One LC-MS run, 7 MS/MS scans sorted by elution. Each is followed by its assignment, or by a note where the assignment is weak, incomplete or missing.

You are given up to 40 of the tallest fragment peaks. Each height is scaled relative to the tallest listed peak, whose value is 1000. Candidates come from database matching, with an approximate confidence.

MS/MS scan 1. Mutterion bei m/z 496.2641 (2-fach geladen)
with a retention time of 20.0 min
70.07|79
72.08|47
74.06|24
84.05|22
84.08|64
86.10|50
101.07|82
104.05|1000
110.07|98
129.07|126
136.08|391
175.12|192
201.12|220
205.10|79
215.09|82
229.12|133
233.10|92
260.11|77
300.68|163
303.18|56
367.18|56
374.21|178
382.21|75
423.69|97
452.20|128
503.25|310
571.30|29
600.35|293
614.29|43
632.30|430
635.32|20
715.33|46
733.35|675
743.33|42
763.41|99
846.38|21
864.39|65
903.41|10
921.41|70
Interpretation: unknown
Observed mass: 990.514 Da
Several fragments fit a peptide of similar m/z: AGMTEEAQR, charge 2, m/z 496.73; its peaks: b2 = 129.07; y1 = 175.12; b3 = 260.11; y2 = 303.18; y4 = 503.25; y5 = 632.30; y6 = 733.35; y7 = 864.39; y8 = 921.41

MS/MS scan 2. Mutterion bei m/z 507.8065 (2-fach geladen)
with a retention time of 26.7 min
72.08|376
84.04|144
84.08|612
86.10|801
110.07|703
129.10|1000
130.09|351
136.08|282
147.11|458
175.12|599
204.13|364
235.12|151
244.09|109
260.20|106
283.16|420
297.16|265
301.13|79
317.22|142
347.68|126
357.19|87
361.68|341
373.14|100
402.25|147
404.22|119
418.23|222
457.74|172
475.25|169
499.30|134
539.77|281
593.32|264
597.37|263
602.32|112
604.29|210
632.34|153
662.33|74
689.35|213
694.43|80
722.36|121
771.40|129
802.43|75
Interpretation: LLREVAGTR [0.65]
Observed mass: 1013.598 Da
Fragment annotation: imm. L/I = 86.10; y1 = 175.12; imm. V = 72.08; y6 = 632.34; imm. E-H2O = 84.04; parent-NH3²⁺ = 499.30; y7-NH3 = 771.40; y4 = 404.22

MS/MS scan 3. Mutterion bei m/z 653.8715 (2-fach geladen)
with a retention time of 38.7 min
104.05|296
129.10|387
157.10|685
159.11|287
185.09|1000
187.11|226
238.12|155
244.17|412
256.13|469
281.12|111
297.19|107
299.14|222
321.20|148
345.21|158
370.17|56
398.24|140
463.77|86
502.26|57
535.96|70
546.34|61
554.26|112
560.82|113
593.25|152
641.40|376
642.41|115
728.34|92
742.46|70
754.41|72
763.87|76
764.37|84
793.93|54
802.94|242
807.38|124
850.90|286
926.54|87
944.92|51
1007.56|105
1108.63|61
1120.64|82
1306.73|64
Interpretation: unidentified
Observed mass: 1305.728 Da

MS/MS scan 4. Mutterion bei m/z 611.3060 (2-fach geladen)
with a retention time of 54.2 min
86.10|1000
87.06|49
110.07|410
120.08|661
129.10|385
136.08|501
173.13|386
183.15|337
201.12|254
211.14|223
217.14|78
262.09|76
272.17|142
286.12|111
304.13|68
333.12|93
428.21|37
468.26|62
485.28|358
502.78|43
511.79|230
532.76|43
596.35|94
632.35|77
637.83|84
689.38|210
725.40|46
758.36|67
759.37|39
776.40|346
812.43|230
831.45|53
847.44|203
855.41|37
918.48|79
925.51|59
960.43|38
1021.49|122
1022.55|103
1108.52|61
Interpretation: unknown
Observed mass: 1220.597 Da

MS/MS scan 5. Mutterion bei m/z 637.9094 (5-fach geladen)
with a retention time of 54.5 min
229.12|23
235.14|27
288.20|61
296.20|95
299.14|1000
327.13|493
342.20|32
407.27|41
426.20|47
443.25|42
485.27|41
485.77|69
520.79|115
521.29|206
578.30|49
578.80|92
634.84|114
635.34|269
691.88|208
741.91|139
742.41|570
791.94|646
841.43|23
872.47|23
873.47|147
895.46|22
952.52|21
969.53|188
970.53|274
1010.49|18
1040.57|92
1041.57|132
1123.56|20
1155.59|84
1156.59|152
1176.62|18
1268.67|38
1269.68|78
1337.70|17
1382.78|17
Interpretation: unassigned
Observed mass: 3184.511 Da
Several fragments fit a peptide of similar m/z: YYVTIIDAPGHRDFIK, charge 3, m/z 636.67; its peaks: b2 = 327.13; y3 = 407.27; b3 = 426.20; y8 = 969.53; y9 = 1040.57; y10 = 1155.59; y11 = 1268.67

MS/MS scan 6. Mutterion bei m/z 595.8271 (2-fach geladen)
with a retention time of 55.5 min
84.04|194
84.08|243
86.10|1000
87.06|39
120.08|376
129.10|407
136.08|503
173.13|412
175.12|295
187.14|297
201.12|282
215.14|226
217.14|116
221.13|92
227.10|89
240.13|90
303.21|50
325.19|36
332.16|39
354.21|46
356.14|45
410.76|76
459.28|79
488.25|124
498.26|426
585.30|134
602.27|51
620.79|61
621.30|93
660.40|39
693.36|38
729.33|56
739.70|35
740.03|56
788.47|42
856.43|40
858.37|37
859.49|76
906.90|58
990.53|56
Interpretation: unidentified
Observed mass: 1189.640 Da

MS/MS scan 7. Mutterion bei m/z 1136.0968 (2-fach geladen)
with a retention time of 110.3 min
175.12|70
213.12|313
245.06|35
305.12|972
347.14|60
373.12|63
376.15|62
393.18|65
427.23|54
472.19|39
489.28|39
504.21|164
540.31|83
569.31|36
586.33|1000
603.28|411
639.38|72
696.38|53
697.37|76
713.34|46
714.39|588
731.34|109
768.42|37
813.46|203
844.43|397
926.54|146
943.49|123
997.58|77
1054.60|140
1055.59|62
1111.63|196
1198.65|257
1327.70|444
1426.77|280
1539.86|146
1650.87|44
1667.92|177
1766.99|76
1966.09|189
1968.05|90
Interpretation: none found
Observed mass: 2270.179 Da

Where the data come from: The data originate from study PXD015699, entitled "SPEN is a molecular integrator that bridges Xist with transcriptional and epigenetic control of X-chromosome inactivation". Taxon: Mus musculus. Experimental condition: material: nuclear extract; extract: GFP-trap immunoprecipitate. Digestion was done with trypsin. Fragmentation was carried out by HCD, with Q Exactive HF-X as the instrument.